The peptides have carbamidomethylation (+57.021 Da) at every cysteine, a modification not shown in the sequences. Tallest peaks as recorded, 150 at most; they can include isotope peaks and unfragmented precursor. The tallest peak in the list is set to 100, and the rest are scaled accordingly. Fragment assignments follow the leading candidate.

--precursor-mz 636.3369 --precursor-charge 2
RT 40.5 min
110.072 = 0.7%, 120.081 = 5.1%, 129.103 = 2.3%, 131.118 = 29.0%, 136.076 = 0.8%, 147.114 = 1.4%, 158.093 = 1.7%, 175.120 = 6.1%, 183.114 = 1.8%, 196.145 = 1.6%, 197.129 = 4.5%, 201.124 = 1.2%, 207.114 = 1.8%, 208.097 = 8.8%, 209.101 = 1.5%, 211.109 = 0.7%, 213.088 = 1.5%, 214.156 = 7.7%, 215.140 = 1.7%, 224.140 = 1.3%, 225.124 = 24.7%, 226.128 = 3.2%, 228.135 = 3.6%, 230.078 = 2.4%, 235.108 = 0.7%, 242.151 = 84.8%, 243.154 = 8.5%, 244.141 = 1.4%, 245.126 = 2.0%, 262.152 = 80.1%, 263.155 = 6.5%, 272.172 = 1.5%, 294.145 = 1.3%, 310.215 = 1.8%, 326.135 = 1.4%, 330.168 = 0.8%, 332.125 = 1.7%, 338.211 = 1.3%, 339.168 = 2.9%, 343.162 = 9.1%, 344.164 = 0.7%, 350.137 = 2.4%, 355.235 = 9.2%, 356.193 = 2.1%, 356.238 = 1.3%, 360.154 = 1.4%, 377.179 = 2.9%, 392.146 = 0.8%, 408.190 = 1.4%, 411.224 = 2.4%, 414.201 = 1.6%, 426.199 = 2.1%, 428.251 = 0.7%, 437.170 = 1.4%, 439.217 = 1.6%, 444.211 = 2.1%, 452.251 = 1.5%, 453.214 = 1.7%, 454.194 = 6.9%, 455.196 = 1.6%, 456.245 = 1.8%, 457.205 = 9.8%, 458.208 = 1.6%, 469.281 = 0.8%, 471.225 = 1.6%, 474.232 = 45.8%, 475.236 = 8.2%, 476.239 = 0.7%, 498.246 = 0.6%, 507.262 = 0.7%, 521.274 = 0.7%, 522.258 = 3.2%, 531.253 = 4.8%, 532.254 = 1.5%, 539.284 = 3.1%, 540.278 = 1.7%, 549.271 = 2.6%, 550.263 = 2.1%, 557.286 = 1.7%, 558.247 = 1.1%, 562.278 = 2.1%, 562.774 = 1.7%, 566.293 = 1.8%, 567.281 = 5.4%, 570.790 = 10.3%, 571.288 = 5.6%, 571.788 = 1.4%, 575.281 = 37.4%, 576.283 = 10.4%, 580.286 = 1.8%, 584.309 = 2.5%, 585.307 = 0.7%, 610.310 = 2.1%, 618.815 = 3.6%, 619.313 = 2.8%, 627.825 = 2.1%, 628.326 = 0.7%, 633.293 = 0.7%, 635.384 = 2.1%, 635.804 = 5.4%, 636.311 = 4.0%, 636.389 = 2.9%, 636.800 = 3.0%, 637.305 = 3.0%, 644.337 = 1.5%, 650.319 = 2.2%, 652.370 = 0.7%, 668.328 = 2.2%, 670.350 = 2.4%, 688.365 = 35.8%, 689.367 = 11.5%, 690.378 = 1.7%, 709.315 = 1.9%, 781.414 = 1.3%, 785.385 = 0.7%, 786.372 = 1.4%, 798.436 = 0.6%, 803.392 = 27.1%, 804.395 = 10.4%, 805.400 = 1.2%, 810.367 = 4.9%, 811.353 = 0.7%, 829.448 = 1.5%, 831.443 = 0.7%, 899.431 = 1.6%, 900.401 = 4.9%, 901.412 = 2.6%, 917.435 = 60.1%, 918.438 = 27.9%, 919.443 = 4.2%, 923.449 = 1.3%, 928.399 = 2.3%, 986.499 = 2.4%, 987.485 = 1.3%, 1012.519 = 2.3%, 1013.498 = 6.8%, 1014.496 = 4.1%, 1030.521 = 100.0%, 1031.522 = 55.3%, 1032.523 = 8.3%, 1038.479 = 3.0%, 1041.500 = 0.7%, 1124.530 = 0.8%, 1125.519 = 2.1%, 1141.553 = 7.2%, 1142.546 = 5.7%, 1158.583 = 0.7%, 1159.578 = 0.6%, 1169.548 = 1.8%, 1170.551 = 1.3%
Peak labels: 175.120 y1 +R, 262.152 y2 +S, 377.179 y3 +D, 474.232 y4 +P, 575.281 y5 +T, 688.365 y6 +L, 803.392 y7 +D, 917.435 y8 +N, 1030.521 y9 +L, 1158.583 y10 +Q, 242.151 b2 +LQ, 355.235 b3 +L, 469.281 b4 +N, 584.309 b5 +D, 798.436 b7 +LT, 158.093 y1-NH3, 244.141 y2-H2O, 245.126 y2-NH3, 360.154 y3-NH3, 457.205 y4-NH3, 670.350 y6-H2O, 785.385 y7-H2O, 786.372 y7-NH3, 899.431 y8-H2O, 900.401 y8-NH3, 1012.519 y9-H2O, 1013.498 y9-NH3, 1141.553 y10-NH3, 570.790 y10-H2O 2+, 224.140 b2-H2O, 225.124 b2-NH3, 338.211 b3-NH3, 452.251 b4-NH3, 566.293 b5-H2O, 567.281 b5-NH3, 781.414 b7-NH3, 214.156 a2, 627.825 p-NH3 2+, 197.129 int. LT-H2O, 213.088 int. PD, 215.140 int. LT, 228.135 int. LN, 230.078 int. ND, 330.168 int. DLT, 343.162 int. LND, 356.193 int. QLN, 444.211 int. NDLT, 456.245 int. LNDL, 471.225 int. QLND, 226.128 b2-NH3 isotope, 243.154 b2 isotope, 263.155 y2 isotope, 344.164 int. LND isotope, 356.238 b3 isotope, 458.208 y4-NH3 isotope, 475.236 y4 isotope, 476.239 y4 2nd isotope, 571.288 y10-H2O 2+ isotope, 571.788 y10-H2O 2+ 2nd isotope, 576.283 y5 isotope, 585.307 b5 isotope, 628.326 p-NH3 2+ isotope, 689.367 y6 isotope, 804.395 y7 isotope, 805.400 y7 2nd isotope, 918.438 y8 isotope, 919.443 y8 2nd isotope, 1014.496 y9-NH3 isotope, 1031.522 y9 isotope, 1032.523 y9 2nd isotope, 1142.546 y10-NH3 isotope, 1159.578 y10 isotope
Rank 1: LQLNDLTPDSR, secure
Elemental formula: C53H90N16O20
Monoisotopic mass: 1270.6517 Da
Protein: Transmembrane protein 25 (TMEM25, Q86YD3)
Protein's organism: Homo sapiens
Residues the ladder does not order: none

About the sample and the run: Sample origin: Homo sapiens. Which fragmentation method? HCD.